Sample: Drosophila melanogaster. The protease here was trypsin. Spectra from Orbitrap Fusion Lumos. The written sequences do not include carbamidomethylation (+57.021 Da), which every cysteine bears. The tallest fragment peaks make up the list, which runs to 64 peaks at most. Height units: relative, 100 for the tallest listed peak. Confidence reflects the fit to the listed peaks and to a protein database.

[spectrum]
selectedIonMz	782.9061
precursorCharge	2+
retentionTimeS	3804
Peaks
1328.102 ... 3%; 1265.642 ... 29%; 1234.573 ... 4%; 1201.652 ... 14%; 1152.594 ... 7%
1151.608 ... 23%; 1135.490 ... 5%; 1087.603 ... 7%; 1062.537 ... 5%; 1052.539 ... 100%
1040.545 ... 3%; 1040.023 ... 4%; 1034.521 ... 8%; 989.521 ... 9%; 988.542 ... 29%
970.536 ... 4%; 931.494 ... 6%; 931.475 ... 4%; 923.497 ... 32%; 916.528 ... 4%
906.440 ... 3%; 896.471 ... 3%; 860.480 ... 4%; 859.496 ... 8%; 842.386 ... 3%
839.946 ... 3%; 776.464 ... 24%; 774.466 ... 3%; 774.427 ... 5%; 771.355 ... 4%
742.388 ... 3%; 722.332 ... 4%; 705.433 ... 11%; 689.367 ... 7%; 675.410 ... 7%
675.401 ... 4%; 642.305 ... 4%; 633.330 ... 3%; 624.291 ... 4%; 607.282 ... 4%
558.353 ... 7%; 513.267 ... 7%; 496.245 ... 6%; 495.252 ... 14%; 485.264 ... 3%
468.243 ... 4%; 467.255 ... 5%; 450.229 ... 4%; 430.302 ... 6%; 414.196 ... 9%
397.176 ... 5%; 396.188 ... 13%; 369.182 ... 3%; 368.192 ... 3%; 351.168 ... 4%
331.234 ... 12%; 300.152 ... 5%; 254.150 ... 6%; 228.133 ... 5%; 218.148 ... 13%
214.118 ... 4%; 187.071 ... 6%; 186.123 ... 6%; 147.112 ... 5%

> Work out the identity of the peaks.
147.112 [y(1) +K] | 218.148 [y(2) +A] | 331.234 [y(3) +I] | 430.302 [y(4) +V] | 558.353 [y(5) +Q] | 705.433 [y(6) +F] | 776.464 [y(7) +A] | 923.497 [y(8) +M(ox)] | 1052.539 [y(9) +E] | 1151.608 [y(10) +V] | 1265.642 [y(11) +N] | 633.330 [y(11)(2+)] | 187.071 [b(2) +EG] | 300.152 [b(3) +I] | 414.196 [b(4) +N] | 513.267 [b(5) +V] | 642.305 [b(6) +E] | 1135.490 [b(10)] | 1234.573 [b(11) +V] | 859.496 [y(8)-64] | 988.542 [y(9)-64] | 1034.521 [y(9)-18] | 1087.603 [y(10)-64] | 1201.652 [y(11)-64] | 396.188 [b(4)-18] | 397.176 [b(4)-17] | 495.252 [b(5)-18] | 496.245 [b(5)-17] | 624.291 [b(6)-18] | 186.123 [int NV-28] | 214.118 [int NV] | 228.133 [int IN]

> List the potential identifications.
{"EGINVEM(ox)AFQVIAK": "very strong, 99%"}

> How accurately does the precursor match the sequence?
Using the theoretical m/z of 782.9056, one obtains an error of +0.6 ppm.

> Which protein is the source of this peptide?
Ras-related protein Rab7 (Rab7, O76742), residues 158 to 171.